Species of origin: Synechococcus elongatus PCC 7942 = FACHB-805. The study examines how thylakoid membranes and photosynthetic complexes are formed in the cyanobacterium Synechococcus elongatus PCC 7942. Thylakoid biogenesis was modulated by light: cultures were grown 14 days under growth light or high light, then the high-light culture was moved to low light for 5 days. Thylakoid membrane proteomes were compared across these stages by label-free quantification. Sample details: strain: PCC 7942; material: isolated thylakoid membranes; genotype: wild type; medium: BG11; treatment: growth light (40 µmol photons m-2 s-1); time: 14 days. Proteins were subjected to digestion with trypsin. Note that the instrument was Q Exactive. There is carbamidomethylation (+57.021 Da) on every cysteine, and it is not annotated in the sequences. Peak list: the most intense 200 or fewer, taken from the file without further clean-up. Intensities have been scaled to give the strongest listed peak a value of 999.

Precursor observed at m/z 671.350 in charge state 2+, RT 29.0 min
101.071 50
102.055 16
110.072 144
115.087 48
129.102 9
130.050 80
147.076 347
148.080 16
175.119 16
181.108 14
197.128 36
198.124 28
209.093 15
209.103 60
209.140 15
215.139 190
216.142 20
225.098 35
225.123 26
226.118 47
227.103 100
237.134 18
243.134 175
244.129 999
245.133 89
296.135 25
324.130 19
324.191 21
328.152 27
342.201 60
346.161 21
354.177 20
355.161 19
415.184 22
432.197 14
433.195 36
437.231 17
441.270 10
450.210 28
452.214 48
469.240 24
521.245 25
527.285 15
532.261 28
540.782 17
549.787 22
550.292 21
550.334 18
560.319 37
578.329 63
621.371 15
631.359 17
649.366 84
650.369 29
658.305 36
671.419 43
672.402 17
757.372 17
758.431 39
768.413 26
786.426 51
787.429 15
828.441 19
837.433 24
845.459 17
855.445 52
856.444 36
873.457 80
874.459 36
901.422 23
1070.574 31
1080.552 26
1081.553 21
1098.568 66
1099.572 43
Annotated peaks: [(101.071, "imm(Q)"), (102.055, "a1"), (110.072, "imm(H)"), (130.050, "y1-NH3"), (147.076, "y1"), (148.080, "y1 isotope"), (181.108, "int(HA-CO)"), (209.103, "int(HA)"), (209.140, "int(VH-CO)"), (215.139, "a2"), (216.142, "a2 isotope"), (225.098, "int(HS)"), (225.123, "b2-H2O"), (226.118, "y2-H2O"), (227.103, "y2-NH3"), (237.134, "int(VH)"), (243.134, "b2"), (244.129, "y2"), (245.133, "y2 isotope"), (296.135, "int(AHS)"), (324.191, "b3-H2O"), (342.201, "b3"), (346.161, "int(HAH)"), (354.177, "y3-H2O"), (355.161, "y3-NH3"), (433.195, "int(HAHS)"), (437.231, "b8++"), (441.270, "b4"), (450.210, "int(HSPQ)"), (452.214, "y4-NH3"), (469.240, "y4"), (540.782, "b10-H2O++"), (549.787, "b10++"), (550.292, "b10++ isotope"), (550.334, "a5"), (560.319, "b5-H2O"), (578.329, "b5"), (621.371, "a6"), (631.359, "b6-H2O"), (649.366, "b6"), (650.369, "b6 isotope"), (758.431, "a7"), (768.413, "b7-H2O"), (786.426, "b7"), (787.429, "b7 isotope"), (845.459, "a8"), (855.445, "b8-H2O"), (856.444, "b8-H2O isotope"), (873.457, "b8"), (874.459, "b8 isotope"), (901.422, "y8"), (1070.574, "a10"), (1080.552, "b10-H2O"), (1081.553, "b10-H2O isotope"), (1098.568, "b10"), (1099.572, "b10 isotope")]
Best candidate: ELVVHAHSPQPQ (prob. 0.99)
Mods: none
Chemical formula: C59H92N18O18
Monoisotopic mass: 1340.6837 Da
Matched intensity: 89%
Bonds covered: 9 of 11
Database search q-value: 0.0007
Species: Synechococcus elongatus
Neutral mass: 1340.685 Da
Cleavage: one end was not made by the enzyme
Residues the ladder does not order: E1-L2, P9-Q10